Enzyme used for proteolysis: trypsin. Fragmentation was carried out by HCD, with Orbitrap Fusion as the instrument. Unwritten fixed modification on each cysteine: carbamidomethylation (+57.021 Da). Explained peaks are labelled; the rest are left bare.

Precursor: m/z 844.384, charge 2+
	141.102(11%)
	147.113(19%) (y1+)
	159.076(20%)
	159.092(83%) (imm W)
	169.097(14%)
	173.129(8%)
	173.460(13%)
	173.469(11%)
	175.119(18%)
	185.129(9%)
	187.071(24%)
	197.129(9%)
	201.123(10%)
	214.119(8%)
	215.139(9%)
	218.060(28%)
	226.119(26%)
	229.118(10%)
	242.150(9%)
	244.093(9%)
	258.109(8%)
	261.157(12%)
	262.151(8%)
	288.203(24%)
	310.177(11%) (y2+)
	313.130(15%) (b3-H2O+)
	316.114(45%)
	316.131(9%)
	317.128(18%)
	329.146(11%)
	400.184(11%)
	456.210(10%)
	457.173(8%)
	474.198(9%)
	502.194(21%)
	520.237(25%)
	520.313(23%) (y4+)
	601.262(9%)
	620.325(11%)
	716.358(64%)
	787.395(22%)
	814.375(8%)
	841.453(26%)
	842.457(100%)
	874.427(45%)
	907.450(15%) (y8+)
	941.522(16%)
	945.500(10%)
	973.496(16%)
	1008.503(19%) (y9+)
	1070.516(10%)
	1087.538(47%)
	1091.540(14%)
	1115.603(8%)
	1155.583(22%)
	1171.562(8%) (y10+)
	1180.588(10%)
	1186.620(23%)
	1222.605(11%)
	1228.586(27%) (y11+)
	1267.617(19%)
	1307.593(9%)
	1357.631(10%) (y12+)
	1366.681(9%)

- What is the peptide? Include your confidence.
  GSWEGYTGENSPLYK
How sure: confident
Other possibilities: none in contention

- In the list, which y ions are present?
  y1, y2, y4, y8, y9, y10, y11 and y12.

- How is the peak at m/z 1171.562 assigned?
  The peak at m/z 1171.562 is assigned to y10+, which represents the last 10 residues (YTGENSPLYK), charge 1+.